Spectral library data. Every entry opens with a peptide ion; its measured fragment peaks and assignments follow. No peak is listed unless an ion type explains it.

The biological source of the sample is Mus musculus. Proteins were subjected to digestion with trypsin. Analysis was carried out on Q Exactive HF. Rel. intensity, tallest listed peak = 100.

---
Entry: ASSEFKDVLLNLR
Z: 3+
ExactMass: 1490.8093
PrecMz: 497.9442
productMz: [120.08,131.08,159.08,175.12,189.09,217.08,228.13,271.17,276.17,286.10,288.20,304.11,328.19,385.22,402.25,515.33,628.41,727.49,765.34,842.51,1117.68]
relInt: [53,41,26,65,25,26,13,12,23,12,18,9,8,15,61,100,53,40,17,69,7]
ann: ["immonium F","a2","b2","y1","SE-CO internal","SE internal","LN internal","y2-NH3","FK internal","SSE-H2O internal","y2","SSE internal","DVL internal","y3-NH3","y3","y4","y5","y6","b7","y7","y9"]
Confidence: 0.99

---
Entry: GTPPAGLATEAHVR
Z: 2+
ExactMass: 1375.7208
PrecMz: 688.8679
productMz: [110.07,175.12,195.11,226.12,238.12,266.15,323.17,339.20,411.25,436.26,482.28,561.31,609.83,611.32,712.37,783.41,896.50,953.51,1024.55,1121.61]
relInt: [16,45,19,38,13,20,12,17,11,10,33,44,100,13,37,62,14,49,44,68]
ann: ["immonium H","y1","PP internal","PAG internal","b3-H2O","PPA internal","PPAG internal","PAGL internal","y3","PPAGL internal","y4","y11²⁺","y12²⁺","y5","y6","y7","y8","y9","y10","y11"]
Confidence: 0.99

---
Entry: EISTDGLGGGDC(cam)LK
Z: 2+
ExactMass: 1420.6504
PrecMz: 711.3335
productMz: [102.05,147.11,189.09,215.14,243.14,260.20,287.10,312.15,420.23,592.28,649.29,706.32,819.40,876.42,991.44]
relInt: [9,21,8,100,15,7,7,13,22,8,15,48,8,18,9]
ann: ["a1","y1","ST internal","a2","b2","y2","GGGD internal","b3-H2O","y3","y5","y6","y7","y8","y9","y10"]
Confidence: 0.99